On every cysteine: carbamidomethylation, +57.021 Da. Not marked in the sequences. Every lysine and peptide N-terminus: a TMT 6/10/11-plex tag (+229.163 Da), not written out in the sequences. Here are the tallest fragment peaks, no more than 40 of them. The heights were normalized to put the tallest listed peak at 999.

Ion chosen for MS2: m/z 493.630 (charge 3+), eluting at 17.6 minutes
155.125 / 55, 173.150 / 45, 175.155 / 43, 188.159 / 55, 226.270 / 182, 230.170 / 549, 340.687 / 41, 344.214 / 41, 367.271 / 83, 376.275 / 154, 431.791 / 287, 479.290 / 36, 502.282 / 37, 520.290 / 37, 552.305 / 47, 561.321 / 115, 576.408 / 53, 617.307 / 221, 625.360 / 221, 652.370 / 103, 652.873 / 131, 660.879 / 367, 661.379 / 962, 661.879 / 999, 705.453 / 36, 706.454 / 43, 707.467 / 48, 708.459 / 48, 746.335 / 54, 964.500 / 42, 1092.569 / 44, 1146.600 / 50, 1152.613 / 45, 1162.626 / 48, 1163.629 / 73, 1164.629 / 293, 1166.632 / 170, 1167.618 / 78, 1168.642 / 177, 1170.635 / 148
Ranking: {"GGTGDEKK": "90%"}
Modifications: only the fixed ones | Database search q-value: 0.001 | Organism: Homo sapiens | Stretches of unproven order: G1-G2, T3-G4
Fragment assignments:
m/z 230.170: intact tag
m/z 431.791: y3^2+
m/z 617.307: b5
m/z 376.275: y1
m/z 367.271: y2^2+
m/z 552.305: b7^2+
m/z 344.214: b2
m/z 502.282: b4

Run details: Species sampled: Homo sapiens. Protease for the digest: trypsin. Instrument: Orbitrap Fusion; fragmentation: HCD.